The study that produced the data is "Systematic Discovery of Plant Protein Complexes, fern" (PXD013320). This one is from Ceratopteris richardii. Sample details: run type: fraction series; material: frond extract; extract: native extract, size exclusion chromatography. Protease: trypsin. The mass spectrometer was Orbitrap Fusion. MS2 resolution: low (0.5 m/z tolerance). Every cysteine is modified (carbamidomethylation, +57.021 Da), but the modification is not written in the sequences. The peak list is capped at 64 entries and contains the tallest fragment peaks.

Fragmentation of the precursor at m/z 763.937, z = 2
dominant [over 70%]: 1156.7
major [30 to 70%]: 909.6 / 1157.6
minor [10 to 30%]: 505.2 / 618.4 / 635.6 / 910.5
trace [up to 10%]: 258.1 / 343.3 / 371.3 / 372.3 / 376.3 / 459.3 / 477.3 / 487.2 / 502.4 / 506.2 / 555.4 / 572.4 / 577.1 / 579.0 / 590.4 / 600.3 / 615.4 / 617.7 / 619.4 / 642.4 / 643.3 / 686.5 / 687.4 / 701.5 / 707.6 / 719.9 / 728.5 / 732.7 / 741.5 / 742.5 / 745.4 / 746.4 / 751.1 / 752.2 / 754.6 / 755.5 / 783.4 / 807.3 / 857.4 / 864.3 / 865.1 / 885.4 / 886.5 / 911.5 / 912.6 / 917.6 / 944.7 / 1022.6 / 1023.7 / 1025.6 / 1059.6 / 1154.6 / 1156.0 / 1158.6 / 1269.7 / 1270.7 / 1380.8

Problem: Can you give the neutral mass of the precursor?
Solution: M = (m/z − 1.00728) × 2 = 1525.859 Da.

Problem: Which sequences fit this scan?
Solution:
1. TGVIPDSEILEIIK [0.99]

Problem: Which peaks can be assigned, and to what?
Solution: 258.1 = b_3, 343.3 = a_4, 371.3 = b_4, 372.3 = b_4 M+1, 579.0 = y_10 2+, 635.6 = y_11 2+, 642.4 = a_7, 944.7 = y_8, 1025.6 = b_10, 1154.6 = b_11, 1156.7 = y_10, 1157.6 = y_10 M+1, 1269.7 = y_11, 1270.7 = y_11 M+1, 1380.8 = b_13

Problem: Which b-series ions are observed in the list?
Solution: b3, b4, b10, b11 and b13.

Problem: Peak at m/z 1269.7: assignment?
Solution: At m/z 1269.7: y_11, corresponding to the last 11 residues (IPDSEILEIIK), charge 1+.

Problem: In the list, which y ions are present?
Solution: y8, y10 and y11.